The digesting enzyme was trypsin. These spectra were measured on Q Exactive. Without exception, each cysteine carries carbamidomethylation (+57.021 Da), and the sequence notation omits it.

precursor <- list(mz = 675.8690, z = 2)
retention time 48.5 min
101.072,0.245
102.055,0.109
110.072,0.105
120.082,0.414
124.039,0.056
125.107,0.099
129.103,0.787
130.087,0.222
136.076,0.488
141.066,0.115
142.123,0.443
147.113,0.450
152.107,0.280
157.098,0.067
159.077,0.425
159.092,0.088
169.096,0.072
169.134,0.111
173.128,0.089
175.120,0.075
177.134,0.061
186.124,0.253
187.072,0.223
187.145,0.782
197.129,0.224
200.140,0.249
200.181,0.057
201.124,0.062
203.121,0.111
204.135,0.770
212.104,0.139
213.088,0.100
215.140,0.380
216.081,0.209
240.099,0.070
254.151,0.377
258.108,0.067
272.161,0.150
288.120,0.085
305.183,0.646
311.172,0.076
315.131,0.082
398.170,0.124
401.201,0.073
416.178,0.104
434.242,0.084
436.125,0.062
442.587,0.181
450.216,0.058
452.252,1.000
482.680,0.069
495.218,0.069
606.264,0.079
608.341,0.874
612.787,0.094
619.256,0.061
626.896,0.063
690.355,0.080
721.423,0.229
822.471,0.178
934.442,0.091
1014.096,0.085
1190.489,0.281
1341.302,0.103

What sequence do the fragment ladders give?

Given a precursor m/z of 675.8690 and a charge of 2+, the neutral mass equals 1349.723 Da.

We read the y series from the C-terminus, starting from water plus a proton (19.018):
y1 147.113: +128.095 = K
y2 204.135: +57.022 = G
y3 305.183: +101.048 = T
y4 452.252: +147.069 = F
y? 608.341: +156.089 = a gap consistent with R, or G + V
y? 721.423: +113.082 = L/I
y? 822.471: +101.048 = T
Step from the final y ion to the whole peptide (MH+): 528.26 = a gap, not read here

The b ions, taken from the N-terminus, build up from a proton (1.007):
b2 215.140: +214.133 = a gap consistent with L/I + T
b3 272.161: +57.021 = G
b4 401.201: +129.040 = E

The complement of y 822.471 lies 128.07 from b 401.201: Q

Together the steps give [gap 214.133]GEQTL[gap 156.089]FTGK, with each open stretch written as its mass. Each L may be isoleucine.

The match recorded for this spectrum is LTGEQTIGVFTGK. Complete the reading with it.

LT accounts for the 214.133 gap (calc. 214.132).
GV accounts for the 156.089 gap (calc. 156.090).
Calculated mass 1349.719 Da; observed 1349.723 Da.

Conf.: 99%
Fragment ions: y4 452.252, y6 608.341, y1-H2O 129.103, a2 187.145, y2 204.135, y3 305.183, y1 147.113, int. TG 159.077, immonium F 120.082, b2 215.140, b3-H2O 254.151, y2-H2O 186.124, immonium Q 101.072, y7 721.423, b2-H2O 197.129, int. GE 187.072, y1-NH3 130.087, y8 822.471, b3 272.161, int. TG-H2O 141.066, immonium E 102.055, int. TGEQ 416.178, int. TGE 288.120, y4-H2O 434.242, int. GEQ 315.131, b4 401.201, int. EQ-H2O 240.099, int. EQ 258.108, int. GV 157.098